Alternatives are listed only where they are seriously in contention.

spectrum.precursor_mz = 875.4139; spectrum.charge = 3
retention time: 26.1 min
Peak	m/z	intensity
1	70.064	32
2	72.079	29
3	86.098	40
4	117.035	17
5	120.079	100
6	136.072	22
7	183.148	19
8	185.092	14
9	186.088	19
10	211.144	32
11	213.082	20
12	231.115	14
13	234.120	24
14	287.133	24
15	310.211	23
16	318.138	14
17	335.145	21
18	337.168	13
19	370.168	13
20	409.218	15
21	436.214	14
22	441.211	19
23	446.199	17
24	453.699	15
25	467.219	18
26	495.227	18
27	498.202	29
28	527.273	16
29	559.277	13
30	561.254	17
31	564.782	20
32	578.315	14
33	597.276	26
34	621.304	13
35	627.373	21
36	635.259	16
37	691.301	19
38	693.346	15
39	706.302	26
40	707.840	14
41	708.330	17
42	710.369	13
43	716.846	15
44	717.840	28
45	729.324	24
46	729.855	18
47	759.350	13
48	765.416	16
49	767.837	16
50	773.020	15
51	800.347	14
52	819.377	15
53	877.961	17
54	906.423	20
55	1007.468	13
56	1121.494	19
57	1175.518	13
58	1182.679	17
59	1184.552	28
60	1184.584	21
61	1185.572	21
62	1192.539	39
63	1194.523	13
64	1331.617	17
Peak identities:
mz,ion
70.064,immonium P
72.079,immonium V
86.098,immonium L/I
120.079,immonium F
183.148,a2
186.088,int AN
211.144,b2
231.115,int VM
287.133,int TAN
310.211,b3
318.138,y4^2
335.145,y2
409.218,int SLAH
495.227,y8-18^2
498.202,y3
561.254,y9^2
578.315,b5
635.259,y4
693.346,b6
706.302,y5
707.840,b13-18^2
716.846,b13^2
819.377,y6
906.423,y7
1007.468,y8
1121.494,y9
1175.518,y10-17
1184.584,b11
1192.539,y10
1331.617,b12
Best candidate: PIVMHDYLTGGFTANTSLAHYC[+57.0215]R
Confidence in the match: 99%
Other possibilities: nothing close
Error: -4.3 ppm; Intensity explained: 54%; Measured neutral mass: 2623.220 Da; Cleavage: one end was not made by the enzyme

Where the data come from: Protein cleavage by trypsin. Mass spectrometer used: 6540 Q-TOF LC/MS.